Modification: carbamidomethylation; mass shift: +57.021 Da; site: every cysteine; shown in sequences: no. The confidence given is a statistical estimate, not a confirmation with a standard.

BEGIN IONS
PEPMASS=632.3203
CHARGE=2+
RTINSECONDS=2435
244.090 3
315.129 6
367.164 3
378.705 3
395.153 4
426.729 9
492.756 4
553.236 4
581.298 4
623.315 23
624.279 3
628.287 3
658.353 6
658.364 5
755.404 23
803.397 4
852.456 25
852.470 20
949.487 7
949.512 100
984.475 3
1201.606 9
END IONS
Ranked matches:
1. QDAPPPPDLASR [90%]
PTMs: none
Precursor mass error: +0.4 ppm
Matched intensity: 75%
Precursor neutral mass: 1262.626 Da
Ion assignments:
244.090: b2
315.129: b3
395.153: b4-NH3
426.729: y8 2+
623.315: prec-H2O 2+
658.353: y6
755.404: y7
852.456: y8
949.512: y9
984.475: b10-H2O

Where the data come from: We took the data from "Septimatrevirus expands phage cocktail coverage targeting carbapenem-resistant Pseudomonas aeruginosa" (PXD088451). Peptides were generated by digestion with trypsin. Instrument used: timsTOF HT.